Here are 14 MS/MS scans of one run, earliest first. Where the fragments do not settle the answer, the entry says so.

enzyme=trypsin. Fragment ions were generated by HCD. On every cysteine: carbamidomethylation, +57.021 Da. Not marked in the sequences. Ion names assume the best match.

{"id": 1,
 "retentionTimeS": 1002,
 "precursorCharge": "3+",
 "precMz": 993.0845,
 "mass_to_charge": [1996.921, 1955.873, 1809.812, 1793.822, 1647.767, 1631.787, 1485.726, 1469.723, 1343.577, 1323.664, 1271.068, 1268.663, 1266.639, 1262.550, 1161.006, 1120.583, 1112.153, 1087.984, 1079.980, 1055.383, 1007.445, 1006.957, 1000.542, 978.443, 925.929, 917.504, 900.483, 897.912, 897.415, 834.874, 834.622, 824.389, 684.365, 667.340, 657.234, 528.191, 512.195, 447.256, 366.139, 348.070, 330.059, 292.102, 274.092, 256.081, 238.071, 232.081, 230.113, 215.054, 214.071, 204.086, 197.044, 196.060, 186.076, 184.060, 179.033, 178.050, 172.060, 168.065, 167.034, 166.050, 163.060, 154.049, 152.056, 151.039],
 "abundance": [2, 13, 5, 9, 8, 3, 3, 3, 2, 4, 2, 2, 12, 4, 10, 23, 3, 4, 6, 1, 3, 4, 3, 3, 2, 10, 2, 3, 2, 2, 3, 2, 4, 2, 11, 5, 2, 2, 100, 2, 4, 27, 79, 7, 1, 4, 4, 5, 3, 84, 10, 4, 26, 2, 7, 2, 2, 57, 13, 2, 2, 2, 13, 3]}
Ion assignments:
- 447.256: y4
- 230.113: b2 +TQ
- 684.365: b6
- 667.340: b6-17
- 168.065: HexNAc-2H2O oxonium
- 186.076: HexNAc-H2O oxonium
- 204.086: HexNAc oxonium
- 274.092: NeuAc-H2O oxonium
- 292.102: NeuAc oxonium
- 366.139: HexHexNAc oxonium
- 512.195: HexHexNAcFuc oxonium
- 528.191: Hex2HexNAc oxonium
- 657.234: HexHexNAcNeuAc oxonium
- 824.389: Y4^2
- 917.504: Y0
- 1120.583: Y1
- 1266.639: Y1+Fuc
- 1323.664: Y2
- 1469.723: Y2+Fuc
- 1485.726: Y3
- 1647.767: Y4
- 1809.812: Y5
Match: TQIQN[+2059.7349]VSK
ID confidence: fairly confident, 90%
Bond coverage: 3 of 7

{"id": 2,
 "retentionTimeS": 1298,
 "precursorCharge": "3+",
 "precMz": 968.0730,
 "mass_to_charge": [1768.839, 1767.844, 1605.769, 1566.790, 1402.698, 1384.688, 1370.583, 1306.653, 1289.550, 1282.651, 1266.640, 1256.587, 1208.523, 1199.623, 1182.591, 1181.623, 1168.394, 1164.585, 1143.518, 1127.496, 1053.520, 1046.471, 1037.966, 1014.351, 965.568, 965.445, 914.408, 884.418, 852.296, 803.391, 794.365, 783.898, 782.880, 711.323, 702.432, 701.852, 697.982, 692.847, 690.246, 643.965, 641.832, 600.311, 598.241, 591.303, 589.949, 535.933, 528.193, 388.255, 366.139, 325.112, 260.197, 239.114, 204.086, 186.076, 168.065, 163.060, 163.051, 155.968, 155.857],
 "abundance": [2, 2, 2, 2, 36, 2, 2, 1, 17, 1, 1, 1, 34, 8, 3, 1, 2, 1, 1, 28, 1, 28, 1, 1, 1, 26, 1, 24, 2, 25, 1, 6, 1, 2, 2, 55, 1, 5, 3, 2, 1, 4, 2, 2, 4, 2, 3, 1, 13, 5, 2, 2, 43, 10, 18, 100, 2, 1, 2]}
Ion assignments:
- 260.197: y2 +LK
- 388.255: y3 +Q
- 239.114: b2 +HT
- 598.241: b5 +NMN
- 711.323: b6 +L
- 1053.520: b9 +TQL
- 794.365: b7-18
- 168.065: HexNAc-2H2O oxonium
- 186.076: HexNAc-H2O oxonium
- 204.086: HexNAc oxonium
- 366.139: HexHexNAc oxonium
- 528.193: Hex2HexNAc oxonium
- 535.933: Y2^3
- 589.949: Y3^3
- 600.311: Y0^2
- 643.965: Y4^3
- 697.982: Y5^3
- 701.852: Y1^2
- 803.391: Y2^2
- 884.418: Y3^2
- 965.445: Y4^2
- 1046.471: Y5^2
- 1199.623: Y0
- 1402.698: Y1
- 1605.769: Y2
- 1767.844: Y3
- 1768.839: Y3 isotope
Match: HTNMN[+1702.5813]LTQLK
ID confidence: fairly confident, 90%
Bond coverage: 6 of 9

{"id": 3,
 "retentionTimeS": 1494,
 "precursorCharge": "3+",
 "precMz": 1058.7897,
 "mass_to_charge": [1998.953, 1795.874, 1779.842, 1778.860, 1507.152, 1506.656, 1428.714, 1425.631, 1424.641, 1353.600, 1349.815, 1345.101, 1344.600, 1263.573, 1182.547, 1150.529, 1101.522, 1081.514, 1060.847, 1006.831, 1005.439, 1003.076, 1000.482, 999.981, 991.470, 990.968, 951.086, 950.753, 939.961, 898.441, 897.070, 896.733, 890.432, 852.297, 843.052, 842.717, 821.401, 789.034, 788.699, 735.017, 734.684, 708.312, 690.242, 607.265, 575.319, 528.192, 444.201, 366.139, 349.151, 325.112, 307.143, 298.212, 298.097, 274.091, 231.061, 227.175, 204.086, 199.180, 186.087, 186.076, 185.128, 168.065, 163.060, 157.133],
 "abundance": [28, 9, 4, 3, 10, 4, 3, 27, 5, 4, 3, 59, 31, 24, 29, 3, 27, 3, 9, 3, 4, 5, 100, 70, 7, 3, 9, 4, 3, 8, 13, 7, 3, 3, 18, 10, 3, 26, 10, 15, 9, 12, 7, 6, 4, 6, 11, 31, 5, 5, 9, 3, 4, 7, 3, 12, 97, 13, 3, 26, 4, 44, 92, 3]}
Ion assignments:
- 307.143: y2 +CK
- 444.201: y3 +H
- 607.265: y4 +Y
- 708.312: y5 +T
- 821.401: y6 +I
- 1150.529: y9 +SQN
- 227.175: b2 +LL
- 298.212: b3 +A
- 575.319: b5 +NY
- 199.180: a2
- 168.065: HexNAc-2H2O oxonium
- 186.076: HexNAc-H2O oxonium
- 204.086: HexNAc oxonium
- 366.139: HexHexNAc oxonium
- 528.192: Hex2HexNAc oxonium
- 734.684: Y2^3
- 788.699: Y3^3
- 842.717: Y4^3
- 896.733: Y5^3
- 898.441: Y0^2
- 999.981: Y1^2
- 1101.522: Y2^2
- 1182.547: Y3^2
- 1263.573: Y4^2
- 1344.600: Y5^2
- 1795.874: Y0
- 1998.953: Y1
- 157.133: LA-28 internal
- 185.128: LA internal
- 186.087: AN internal
- 298.097: HC internal
- 349.151: ANY internal
- 735.017: Y2^3 isotope
- 789.034: Y3^3 isotope
- 843.052: Y4^3 isotope
- 897.070: Y5^3 isotope
- 1000.482: Y1^2 isotope
- 1345.101: Y5^2 isotope
Match: LLANYASQNITYHCK plus an N-glycan near 1378 Da; its composition is open
ID confidence: fairly confident, 90%

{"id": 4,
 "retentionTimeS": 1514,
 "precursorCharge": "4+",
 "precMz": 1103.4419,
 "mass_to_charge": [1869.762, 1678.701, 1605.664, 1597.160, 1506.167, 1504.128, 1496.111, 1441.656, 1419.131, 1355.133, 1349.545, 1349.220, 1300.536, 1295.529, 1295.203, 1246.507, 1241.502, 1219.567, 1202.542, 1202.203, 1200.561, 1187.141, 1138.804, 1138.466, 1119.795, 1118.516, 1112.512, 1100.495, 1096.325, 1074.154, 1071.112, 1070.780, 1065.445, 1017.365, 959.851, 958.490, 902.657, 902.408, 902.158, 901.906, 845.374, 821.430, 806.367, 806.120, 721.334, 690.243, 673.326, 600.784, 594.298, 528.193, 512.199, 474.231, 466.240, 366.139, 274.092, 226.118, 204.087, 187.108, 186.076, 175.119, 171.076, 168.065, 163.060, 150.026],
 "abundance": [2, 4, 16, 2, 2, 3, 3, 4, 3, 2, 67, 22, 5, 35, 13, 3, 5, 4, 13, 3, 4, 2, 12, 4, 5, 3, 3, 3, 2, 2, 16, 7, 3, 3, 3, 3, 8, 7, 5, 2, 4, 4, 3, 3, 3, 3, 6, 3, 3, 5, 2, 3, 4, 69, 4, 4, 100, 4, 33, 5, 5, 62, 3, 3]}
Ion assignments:
- 175.119: y1 +R
- 466.240: y4 +GSF
- 594.298: y5 +Q
- 821.430: y7 +NI
- 958.490: y8 +H
- 1118.516: y9 +C
- 1219.567: y10 +T
- 690.243: b6
- 1100.495: y9-18
- 1202.542: y10-17
- 1065.445: y18-18^2
- 187.108: a2
- 168.065: HexNAc-2H2O oxonium
- 186.076: HexNAc-H2O oxonium
- 204.087: HexNAc oxonium
- 366.139: HexHexNAc oxonium
- 512.199: HexHexNAcFuc oxonium
- 528.193: Hex2HexNAc oxonium
- 1070.780: Y1^3
- 1138.466: Y2^3
- 1187.141: Y2+Fuc^3
- 1246.507: Y4^3
- 1300.536: Y5^3
- 1504.128: Y0^2
- 1605.664: Y1^2
- 1678.701: Y1+Fuc^2
- 1071.112: Y1^3 isotope
- 1138.804: Y2^3 isotope
Match: DVDECALGTHN[+1403.5073]CSEAETCHNIQGSFR
ID confidence: fairly confident, 90%
Bond coverage: 8 of 25

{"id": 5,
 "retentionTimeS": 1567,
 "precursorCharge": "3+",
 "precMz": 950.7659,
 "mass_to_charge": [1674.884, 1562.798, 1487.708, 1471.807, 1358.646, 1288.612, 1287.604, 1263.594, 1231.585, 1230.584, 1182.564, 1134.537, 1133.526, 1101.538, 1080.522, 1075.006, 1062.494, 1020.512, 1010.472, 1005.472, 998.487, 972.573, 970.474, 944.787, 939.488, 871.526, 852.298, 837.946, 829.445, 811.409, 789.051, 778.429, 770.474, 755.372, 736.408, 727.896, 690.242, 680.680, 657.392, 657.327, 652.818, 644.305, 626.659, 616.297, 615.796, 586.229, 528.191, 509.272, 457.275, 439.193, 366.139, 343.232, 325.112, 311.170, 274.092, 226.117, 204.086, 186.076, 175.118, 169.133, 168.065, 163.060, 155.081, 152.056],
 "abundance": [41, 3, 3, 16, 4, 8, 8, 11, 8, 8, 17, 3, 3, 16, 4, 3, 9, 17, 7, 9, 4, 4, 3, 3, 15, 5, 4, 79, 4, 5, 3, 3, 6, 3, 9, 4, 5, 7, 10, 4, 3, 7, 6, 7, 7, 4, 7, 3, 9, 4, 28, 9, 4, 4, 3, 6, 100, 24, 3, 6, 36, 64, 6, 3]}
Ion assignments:
- 343.232: y3 +PVK
- 457.275: y4 +N
- 657.392: y6 +SI
- 770.474: y7 +L
- 871.526: y8 +T
- 972.573: y9 +T
- 311.170: b3-18
- 168.065: HexNAc-2H2O oxonium
- 186.076: HexNAc-H2O oxonium
- 204.086: HexNAc oxonium
- 366.139: HexHexNAc oxonium
- 528.191: Hex2HexNAc oxonium
- 626.659: Y2^3
- 680.680: Y3^3
- 736.408: Y0^2
- 837.946: Y1^2
- 939.488: Y2^2
- 1020.512: Y3^2
- 1101.538: Y4^2
- 1182.564: Y5^2
- 1471.807: Y0
- 1674.884: Y1
Match: LSQGN[+1378.4757]TTLSINPVK
ID confidence: fairly confident, 90%
Bond coverage: 6 of 13

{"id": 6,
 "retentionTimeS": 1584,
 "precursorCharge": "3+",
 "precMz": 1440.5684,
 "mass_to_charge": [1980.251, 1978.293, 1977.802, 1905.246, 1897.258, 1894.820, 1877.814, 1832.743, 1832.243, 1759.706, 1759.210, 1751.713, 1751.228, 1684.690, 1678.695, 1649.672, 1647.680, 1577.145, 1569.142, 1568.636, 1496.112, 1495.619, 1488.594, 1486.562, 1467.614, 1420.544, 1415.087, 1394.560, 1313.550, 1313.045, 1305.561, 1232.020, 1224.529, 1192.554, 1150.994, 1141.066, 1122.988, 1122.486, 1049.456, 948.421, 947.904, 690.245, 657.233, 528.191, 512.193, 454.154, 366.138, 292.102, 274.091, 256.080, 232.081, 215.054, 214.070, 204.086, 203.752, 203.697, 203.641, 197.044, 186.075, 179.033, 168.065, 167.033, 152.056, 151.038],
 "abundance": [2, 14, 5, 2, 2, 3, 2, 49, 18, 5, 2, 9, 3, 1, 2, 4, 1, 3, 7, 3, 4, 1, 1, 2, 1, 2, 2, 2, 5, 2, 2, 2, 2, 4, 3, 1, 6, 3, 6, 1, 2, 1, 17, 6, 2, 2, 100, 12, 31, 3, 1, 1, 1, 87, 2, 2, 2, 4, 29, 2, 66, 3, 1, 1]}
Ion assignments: none
Match: no confident match

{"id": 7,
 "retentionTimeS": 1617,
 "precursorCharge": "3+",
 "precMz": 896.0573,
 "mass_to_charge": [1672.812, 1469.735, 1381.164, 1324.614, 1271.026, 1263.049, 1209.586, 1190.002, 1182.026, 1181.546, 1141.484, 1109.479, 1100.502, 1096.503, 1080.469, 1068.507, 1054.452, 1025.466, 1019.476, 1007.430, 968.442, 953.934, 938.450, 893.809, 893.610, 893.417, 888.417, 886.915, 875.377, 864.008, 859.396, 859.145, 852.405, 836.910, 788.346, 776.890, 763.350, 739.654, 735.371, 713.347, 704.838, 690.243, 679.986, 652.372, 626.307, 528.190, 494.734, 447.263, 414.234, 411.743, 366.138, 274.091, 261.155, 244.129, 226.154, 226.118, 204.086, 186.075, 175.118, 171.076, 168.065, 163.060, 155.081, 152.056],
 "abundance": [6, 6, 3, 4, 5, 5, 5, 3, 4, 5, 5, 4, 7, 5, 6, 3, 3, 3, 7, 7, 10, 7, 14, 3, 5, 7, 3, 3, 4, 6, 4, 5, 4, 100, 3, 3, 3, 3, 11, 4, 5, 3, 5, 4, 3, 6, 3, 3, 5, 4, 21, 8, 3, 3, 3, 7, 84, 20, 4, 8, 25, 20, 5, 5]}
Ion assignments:
- 261.155: y2 +NK
- 968.442: b8
- 1025.466: b9 +G
- 1096.503: b10 +A
- 1209.586: b11 +L
- 244.129: y2-17
- 1068.507: a10
- 168.065: HexNAc-2H2O oxonium
- 186.075: HexNAc-H2O oxonium
- 204.086: HexNAc oxonium
- 366.138: HexHexNAc oxonium
- 528.190: Hex2HexNAc oxonium
- 679.986: Y3^3
- 735.371: Y0^2
- 836.910: Y1^2
- 938.450: Y2^2
- 1019.476: Y3^2
- 1100.502: Y4^2
- 1469.735: Y0
- 1672.812: Y1
Match: GRDIYTFDGALNK, glycosylated (about 1216 Da of glycan, composition uncertain)
ID confidence: fairly confident, 90%

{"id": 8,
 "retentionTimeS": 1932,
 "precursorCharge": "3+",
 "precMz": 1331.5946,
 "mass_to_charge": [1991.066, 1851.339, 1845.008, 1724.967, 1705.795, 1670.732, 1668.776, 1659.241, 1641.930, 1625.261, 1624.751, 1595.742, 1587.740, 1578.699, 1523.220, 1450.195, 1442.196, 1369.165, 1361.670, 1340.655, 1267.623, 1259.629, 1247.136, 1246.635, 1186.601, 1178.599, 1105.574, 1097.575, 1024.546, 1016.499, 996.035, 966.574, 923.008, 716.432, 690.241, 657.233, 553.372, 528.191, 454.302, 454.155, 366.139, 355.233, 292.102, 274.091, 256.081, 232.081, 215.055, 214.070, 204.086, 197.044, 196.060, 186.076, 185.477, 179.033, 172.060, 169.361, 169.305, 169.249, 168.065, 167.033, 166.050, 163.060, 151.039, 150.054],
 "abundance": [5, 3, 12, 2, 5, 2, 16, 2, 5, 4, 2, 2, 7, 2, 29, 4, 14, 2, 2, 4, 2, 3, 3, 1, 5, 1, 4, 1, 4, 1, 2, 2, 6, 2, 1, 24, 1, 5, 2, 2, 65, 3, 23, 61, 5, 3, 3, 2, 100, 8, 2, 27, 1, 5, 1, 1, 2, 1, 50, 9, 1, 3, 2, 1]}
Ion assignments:
- 355.233: b3 +LLQ
- 454.302: b4 +V
- 553.372: b5 +V
- 716.432: b6 +Y
- 966.574: b8 +LH
- 168.065: HexNAc-2H2O oxonium
- 186.076: HexNAc-H2O oxonium
- 204.086: HexNAc oxonium
- 274.091: NeuAc-H2O oxonium
- 292.102: NeuAc oxonium
- 366.139: HexHexNAc oxonium
- 528.191: Hex2HexNAc oxonium
- 657.233: HexHexNAcNeuAc oxonium
- 923.008: Y1^2
- 996.035: Y1+Fuc^2
- 1024.546: Y2^2
- 1097.575: Y2+Fuc^2
- 1105.574: Y3^2
- 1186.601: Y4^2
- 1267.623: Y5^2
- 1641.930: Y0
- 1845.008: Y1
- 1991.066: Y1+Fuc
Match: LLQVVYLHSNN[+2350.8304]ITK
ID confidence: fairly confident, 90%
Bond coverage: 5 of 13

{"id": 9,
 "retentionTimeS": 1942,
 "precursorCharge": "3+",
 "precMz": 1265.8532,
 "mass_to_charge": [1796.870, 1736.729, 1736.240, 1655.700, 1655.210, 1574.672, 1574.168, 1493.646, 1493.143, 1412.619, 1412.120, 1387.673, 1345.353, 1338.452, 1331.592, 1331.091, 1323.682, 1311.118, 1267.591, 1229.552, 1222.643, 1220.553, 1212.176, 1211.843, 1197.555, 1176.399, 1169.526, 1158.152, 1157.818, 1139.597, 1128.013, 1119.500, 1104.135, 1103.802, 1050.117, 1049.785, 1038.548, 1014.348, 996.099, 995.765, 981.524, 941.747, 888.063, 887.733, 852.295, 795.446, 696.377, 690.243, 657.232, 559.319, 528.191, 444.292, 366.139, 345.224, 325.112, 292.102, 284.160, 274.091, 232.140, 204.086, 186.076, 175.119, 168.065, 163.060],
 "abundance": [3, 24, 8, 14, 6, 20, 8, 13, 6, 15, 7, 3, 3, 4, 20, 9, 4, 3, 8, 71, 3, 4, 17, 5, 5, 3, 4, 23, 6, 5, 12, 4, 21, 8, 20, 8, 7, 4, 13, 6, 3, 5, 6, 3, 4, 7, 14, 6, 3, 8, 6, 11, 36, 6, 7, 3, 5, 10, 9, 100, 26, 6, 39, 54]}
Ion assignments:
- 175.119: y1 +R
- 232.140: y2 +G
- 345.224: y3 +L
- 444.292: y4 +V
- 559.319: y5 +D
- 696.377: y6 +H
- 795.446: y7 +V
- 981.524: y8 +W
- 1038.548: y9 +G
- 1139.597: y10 +T
- 1387.673: y12 +TM[+15.9949]
- 1323.682: y12-64
- 284.160: b3-18
- 168.065: HexNAc-2H2O oxonium
- 186.076: HexNAc-H2O oxonium
- 204.086: HexNAc oxonium
- 366.139: HexHexNAc oxonium
- 528.191: Hex2HexNAc oxonium
- 887.733: Y2^3
- 941.747: Y3^3
- 995.765: Y4^3
- 1049.785: Y5^3
- 1128.013: Y0^2
- 1229.552: Y1^2
- 1331.091: Y2^2
- 1412.120: Y3^2
- 1493.143: Y4^2
- 1574.168: Y5^2
- 888.063: Y2^3 isotope
- 996.099: Y4^3 isotope
- 1050.117: Y5^3 isotope
- 1331.592: Y2^2 isotope
- 1412.619: Y3^2 isotope
- 1493.646: Y4^2 isotope
- 1574.672: Y5^2 isotope
Match: VTTYCNETM[+15.9949]TGWVHDVLGR plus an N-glycan near 1541 Da; its composition is open
ID confidence: fairly confident, 90%

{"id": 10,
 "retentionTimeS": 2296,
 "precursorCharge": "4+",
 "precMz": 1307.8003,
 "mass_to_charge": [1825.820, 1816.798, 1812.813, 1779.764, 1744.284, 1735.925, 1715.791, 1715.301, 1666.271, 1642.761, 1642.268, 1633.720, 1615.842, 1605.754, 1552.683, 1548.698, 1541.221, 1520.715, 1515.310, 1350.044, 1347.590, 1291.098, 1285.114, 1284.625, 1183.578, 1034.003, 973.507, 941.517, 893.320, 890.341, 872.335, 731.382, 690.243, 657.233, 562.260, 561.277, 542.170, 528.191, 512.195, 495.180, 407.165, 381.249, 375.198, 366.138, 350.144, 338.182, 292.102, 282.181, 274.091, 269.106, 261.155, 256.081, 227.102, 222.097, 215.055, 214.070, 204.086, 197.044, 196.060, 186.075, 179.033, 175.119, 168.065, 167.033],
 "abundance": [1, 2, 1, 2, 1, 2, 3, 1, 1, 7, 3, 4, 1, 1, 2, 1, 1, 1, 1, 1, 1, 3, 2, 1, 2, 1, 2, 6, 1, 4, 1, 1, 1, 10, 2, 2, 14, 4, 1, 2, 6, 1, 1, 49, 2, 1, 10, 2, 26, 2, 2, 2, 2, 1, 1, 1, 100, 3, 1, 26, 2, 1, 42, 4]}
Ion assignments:
- 261.155: y3 +GGK
- 375.198: y4 +N
- 561.277: y5 +W
- 731.382: y7 +AV
- 941.517: y9 +PI
- 269.106: b2 +MH
- 890.341: b7
- 872.335: b7-18
- 168.065: HexNAc-2H2O oxonium
- 186.075: HexNAc-H2O oxonium
- 204.086: HexNAc oxonium
- 274.091: NeuAc-H2O oxonium
- 292.102: NeuAc oxonium
- 366.138: HexHexNAc oxonium
- 512.195: HexHexNAcFuc oxonium
- 528.191: Hex2HexNAc oxonium
- 657.233: HexHexNAcNeuAc oxonium
- 1642.268: Y1^2
- 1715.301: Y1+Fuc^2
- 282.181: PIA internal
- 381.249: VPIA internal
- 1642.761: Y1^2 isotope
- 1715.791: Y1+Fuc^2 isotope
Match: MHYDQSQPPYYN[+2147.7510]VTAMNVPIAVWNGGK
ID confidence: fairly confident, 90%
Bond coverage: 7 of 26

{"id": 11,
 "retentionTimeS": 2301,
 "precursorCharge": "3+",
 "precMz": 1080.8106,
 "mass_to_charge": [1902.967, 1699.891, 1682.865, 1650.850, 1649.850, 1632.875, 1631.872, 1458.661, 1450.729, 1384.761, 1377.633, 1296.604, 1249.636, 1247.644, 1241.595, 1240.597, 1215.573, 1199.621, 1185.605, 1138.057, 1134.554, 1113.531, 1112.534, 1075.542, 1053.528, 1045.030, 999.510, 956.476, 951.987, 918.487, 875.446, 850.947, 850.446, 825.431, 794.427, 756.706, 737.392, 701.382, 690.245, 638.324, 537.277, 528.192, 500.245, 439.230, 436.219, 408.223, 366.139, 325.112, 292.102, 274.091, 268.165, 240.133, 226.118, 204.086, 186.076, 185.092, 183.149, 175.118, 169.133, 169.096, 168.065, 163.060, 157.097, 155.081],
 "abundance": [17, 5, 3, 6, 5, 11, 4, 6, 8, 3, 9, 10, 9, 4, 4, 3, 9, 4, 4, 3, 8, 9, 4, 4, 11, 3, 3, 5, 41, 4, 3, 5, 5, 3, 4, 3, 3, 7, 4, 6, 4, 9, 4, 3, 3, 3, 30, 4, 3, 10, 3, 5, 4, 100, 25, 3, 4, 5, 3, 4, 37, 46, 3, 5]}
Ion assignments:
- 175.118: y1 +R
- 537.277: y5
- 638.324: y6 +T
- 737.392: y7 +V
- 1247.644: y11
- 155.081: b2 +GP
- 268.165: b3 +L
- 436.219: b5-17
- 168.065: HexNAc-2H2O oxonium
- 186.076: HexNAc-H2O oxonium
- 204.086: HexNAc oxonium
- 366.139: HexHexNAc oxonium
- 528.192: Hex2HexNAc oxonium
- 756.706: Y3^3
- 850.446: Y0^2
- 951.987: Y1^2
- 1053.528: Y2^2
- 1134.554: Y3^2
- 1215.573: Y4^2
- 1296.604: Y5^2
- 1699.891: Y0
- 1902.967: Y1
- 850.947: Y0^2 isotope
Match: GPLANPIWNVTGFTGR plus an N-glycan near 1541 Da; its composition is open
ID confidence: fairly confident, 90%

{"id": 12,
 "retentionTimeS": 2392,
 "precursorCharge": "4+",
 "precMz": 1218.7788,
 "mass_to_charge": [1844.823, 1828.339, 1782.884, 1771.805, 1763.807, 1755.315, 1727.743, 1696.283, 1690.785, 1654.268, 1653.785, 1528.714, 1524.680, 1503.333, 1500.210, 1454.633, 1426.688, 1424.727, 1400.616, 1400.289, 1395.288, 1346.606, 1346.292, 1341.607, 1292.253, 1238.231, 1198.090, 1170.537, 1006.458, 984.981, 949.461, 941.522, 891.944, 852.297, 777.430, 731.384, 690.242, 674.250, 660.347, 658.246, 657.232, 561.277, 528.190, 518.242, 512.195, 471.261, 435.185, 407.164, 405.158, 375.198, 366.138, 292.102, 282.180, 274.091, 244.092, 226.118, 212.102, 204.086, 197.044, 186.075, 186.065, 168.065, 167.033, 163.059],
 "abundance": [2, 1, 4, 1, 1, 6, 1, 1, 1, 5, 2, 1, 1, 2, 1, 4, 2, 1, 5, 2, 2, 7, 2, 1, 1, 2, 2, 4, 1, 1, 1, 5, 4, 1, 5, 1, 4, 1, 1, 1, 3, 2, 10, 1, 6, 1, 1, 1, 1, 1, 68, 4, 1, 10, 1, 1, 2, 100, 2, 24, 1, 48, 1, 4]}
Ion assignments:
- 777.430: y6
- 1424.727: y12
- 1782.884: y15 +PNF
- 891.944: y15^2
- 949.461: y16^2 +D
- 984.981: y17^2 +A
- 435.185: b4
- 168.065: HexNAc-2H2O oxonium
- 186.075: HexNAc-H2O oxonium
- 204.086: HexNAc oxonium
- 366.138: HexHexNAc oxonium
- 512.195: HexHexNAcFuc oxonium
- 528.190: Hex2HexNAc oxonium
- 1170.537: Y1^3
- 1238.231: Y2^3
- 1292.253: Y3^3
- 1400.289: Y5^3
- 1653.785: Y0^2
- 1755.315: Y1^2
- 1828.339: Y1+Fuc^2
- 212.102: PN internal
- 405.158: PCF internal
- 518.242: PCFI internal
- 1400.616: Y5^3 isotope
Match: FTADMLQNCSGLADPNFGFEEGKPCFIIK carrying about 1566 Da of N-glycan of unsettled composition
ID confidence: fairly confident, 90%

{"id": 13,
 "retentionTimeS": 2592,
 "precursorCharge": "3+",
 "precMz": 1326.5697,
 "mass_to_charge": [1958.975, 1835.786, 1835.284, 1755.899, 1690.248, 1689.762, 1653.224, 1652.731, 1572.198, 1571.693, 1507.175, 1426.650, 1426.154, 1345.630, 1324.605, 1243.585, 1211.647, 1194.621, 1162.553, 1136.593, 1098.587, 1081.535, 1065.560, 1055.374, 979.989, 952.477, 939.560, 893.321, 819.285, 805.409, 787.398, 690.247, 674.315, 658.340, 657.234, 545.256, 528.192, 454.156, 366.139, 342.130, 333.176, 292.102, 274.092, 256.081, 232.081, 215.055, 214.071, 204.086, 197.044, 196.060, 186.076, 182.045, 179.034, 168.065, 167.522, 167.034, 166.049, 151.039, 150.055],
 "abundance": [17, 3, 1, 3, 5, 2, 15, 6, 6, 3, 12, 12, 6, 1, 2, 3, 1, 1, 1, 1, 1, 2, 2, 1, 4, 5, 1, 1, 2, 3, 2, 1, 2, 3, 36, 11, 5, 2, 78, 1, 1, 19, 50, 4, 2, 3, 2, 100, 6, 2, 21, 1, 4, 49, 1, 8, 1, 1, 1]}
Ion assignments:
- 333.176: y3 +EGK
- 545.256: y5 +PD
- 658.340: y6 +L
- 805.409: y7 +F
- 952.477: y8 +F
- 1065.560: y9 +I
- 1136.593: y10 +A
- 1211.647: b11
- 674.315: b7-17
- 787.398: b8-17
- 1081.535: b10-17
- 1194.621: b11-17
- 168.065: HexNAc-2H2O oxonium
- 186.076: HexNAc-H2O oxonium
- 204.086: HexNAc oxonium
- 274.092: NeuAc-H2O oxonium
- 292.102: NeuAc oxonium
- 366.139: HexHexNAc oxonium
- 528.192: Hex2HexNAc oxonium
- 657.234: HexHexNAcNeuAc oxonium
- 979.989: Y1^2
- 1162.553: Y3^2
- 1243.585: Y4^2
- 1324.605: Y5^2
- 1755.899: Y0
- 1958.975: Y1
- 342.130: PDE internal
Match: YLGNATAIFFLPDEGK, glycosylated (about 2222 Da of glycan, composition uncertain)
ID confidence: fairly confident, 90%

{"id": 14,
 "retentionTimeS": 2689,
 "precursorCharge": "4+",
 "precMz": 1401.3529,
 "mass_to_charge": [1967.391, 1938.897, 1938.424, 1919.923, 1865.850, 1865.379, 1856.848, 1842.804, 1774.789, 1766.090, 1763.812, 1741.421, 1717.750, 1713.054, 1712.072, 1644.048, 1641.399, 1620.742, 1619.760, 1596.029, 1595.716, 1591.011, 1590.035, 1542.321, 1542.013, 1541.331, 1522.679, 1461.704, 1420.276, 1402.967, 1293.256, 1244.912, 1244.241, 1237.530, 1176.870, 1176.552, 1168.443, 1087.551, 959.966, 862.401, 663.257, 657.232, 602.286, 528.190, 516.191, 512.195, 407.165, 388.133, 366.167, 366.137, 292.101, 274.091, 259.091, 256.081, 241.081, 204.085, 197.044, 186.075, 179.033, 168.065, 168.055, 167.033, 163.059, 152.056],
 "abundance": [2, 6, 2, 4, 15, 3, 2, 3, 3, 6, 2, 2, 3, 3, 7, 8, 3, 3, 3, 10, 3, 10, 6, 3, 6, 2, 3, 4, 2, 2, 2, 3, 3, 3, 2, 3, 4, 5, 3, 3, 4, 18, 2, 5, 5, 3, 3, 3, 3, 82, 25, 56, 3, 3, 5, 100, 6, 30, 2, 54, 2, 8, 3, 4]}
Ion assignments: none
Match: not identified